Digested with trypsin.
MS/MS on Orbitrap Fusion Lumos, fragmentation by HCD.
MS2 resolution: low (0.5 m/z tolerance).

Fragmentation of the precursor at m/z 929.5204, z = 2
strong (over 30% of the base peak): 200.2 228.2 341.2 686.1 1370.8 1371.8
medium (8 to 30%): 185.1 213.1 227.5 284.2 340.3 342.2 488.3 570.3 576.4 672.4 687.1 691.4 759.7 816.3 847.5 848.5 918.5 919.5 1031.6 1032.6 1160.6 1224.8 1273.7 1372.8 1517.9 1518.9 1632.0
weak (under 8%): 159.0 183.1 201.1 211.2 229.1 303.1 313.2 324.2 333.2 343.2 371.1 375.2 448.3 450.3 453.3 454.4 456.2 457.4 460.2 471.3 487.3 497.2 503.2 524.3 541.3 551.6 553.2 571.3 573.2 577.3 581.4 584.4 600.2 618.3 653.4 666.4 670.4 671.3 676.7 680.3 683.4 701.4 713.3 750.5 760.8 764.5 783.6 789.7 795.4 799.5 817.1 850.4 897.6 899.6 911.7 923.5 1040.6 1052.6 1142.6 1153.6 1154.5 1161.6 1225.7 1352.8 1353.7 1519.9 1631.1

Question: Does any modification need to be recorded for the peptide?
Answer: The answer is no.

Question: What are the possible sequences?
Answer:
1. NILFPLEIAGVDKETAK, probability 99%

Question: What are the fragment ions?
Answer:
- 448.3: y4+
- 576.4: y5+ +K
- 691.4: y6+ +D
- 847.5: y8+ +GV
- 918.5: y9+ +A
- 1031.6: y10+ +I
- 1160.6: y11+ +E
- 1273.7: y12+ +L
- 1370.8: y13+ +P
- 686.1: y13++
- 1517.9: y14+ +F
- 759.7: y14++
- 1631.1: y15+ +L
- 816.3: y15++
- 228.2: b2+ +NI
- 341.2: b3+ +L
- 488.3: b4+ +F
- 1142.6: y11-H2O+
- 1352.8: y13-H2O+
- 1353.7: y13-NH3+
- 211.2: b2-NH3+
- 324.2: b3-NH3+
- 471.3: b4-NH3+
- 923.5: b8-NH3+
- 200.2: a2+
- 313.2: a3+
- 670.4: a6+
- 799.5: a7+
- 848.5: y8+ 13C
- 919.5: y9+ 13C
- 1161.6: y11+ 13C
- 1371.8: y13+ 13C
- 1518.9: y14+ 13C
- 1632.0: y15+ 13C

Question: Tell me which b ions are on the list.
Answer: b2, b3 and b4.

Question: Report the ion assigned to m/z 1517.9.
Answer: The m/z 1517.9 peak is y14+, meaning the last 14 residues (FPLEIAGVDKETAK), charge 1+.

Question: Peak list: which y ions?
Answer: y4, y5, y6, y8, y9, y10, y11, y12, y13, y14 and y15.

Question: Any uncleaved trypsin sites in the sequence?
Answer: 1 missed: after K13.